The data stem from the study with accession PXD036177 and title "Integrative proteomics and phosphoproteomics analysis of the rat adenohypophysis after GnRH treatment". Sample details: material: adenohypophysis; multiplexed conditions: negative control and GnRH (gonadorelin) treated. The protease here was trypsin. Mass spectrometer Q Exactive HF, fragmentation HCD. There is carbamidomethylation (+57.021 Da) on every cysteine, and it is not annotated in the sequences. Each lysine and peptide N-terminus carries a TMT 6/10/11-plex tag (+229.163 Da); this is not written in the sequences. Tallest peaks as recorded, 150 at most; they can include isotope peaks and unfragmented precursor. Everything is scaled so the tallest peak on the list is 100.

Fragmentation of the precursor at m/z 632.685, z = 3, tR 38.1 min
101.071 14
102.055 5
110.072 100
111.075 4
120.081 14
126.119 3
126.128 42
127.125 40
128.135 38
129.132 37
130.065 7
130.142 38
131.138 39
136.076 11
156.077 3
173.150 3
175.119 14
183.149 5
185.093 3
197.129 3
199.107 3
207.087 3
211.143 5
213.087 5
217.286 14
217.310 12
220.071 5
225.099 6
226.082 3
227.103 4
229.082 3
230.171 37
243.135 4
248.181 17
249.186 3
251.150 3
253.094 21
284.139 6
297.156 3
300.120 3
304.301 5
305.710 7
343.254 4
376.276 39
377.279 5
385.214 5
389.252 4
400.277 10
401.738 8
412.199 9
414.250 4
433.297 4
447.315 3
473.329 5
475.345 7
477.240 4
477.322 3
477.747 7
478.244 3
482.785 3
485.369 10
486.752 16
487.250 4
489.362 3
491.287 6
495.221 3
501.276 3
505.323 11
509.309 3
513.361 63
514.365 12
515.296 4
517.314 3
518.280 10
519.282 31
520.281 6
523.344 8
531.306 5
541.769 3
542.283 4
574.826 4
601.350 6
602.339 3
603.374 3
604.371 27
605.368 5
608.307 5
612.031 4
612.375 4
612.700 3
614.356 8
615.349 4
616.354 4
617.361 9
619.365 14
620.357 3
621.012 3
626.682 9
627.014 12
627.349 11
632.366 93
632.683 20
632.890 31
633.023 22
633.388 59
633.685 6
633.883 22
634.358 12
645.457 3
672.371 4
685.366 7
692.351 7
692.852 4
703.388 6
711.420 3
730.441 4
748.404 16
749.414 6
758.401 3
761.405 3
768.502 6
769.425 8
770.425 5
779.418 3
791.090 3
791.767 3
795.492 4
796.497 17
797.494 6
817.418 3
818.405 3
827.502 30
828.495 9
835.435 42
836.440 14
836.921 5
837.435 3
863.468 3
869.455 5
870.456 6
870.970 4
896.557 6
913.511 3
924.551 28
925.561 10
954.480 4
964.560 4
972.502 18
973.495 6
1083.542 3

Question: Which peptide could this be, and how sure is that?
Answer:
1. LGIPWQHSENEK (0.99)

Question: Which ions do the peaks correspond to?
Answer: {"101.07": "imm(Q)", "102.06": "imm(E)", "110.07": "imm(H)", "111.08": "imm(H) isotope", "126.12": "reporter ion", "126.13": "reporter ion", "127.13": "reporter ion", "128.14": "reporter ion", "129.13": "reporter ion", "130.14": "reporter ion", "131.14": "reporter ion", "183.15": "int IP-CO", "207.09": "int HS-H2O", "211.14": "int IP", "225.10": "int HS", "230.17": "whole tag", "284.14": "int PW", "343.25": "b1", "376.28": "y1", "377.28": "y1 isotope", "400.28": "b2", "412.20": "int PWQ", "477.75": "y6-H2O++", "485.37": "a3", "486.75": "y6++", "487.25": "y6++ isotope", "505.32": "y2", "513.36": "b3", "514.37": "b3 isotope", "531.31": "b7++", "541.77": "y7-H2O++", "574.83": "b8++", "601.35": "y3-H2O", "602.34": "y3-NH3", "619.37": "y3", "626.68": "prec-H2O+++", "627.01": "prec-NH3+++", "627.35": "prec-NH3+++ isotope", "632.68": "prec+++", "633.02": "prec+++ isotope", "692.35": "y9++", "692.85": "y9++ isotope", "748.40": "y4", "749.41": "y4 isotope", "768.50": "a5", "796.50": "b5", "797.49": "b5 isotope", "817.42": "y5-H2O", "818.41": "y5-NH3", "835.44": "y5", "836.44": "y5 isotope", "896.56": "a6", "924.55": "b6", "925.56": "b6 isotope", "954.48": "y6-H2O", "972.50": "y6", "1083.54": "y7-NH3"}

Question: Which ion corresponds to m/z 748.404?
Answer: m/z 748.404 = y4; the last 4 residues (ENEK), charge 1+.

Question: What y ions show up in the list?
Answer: y1, y2, y3, y4, y5, y6 and y9.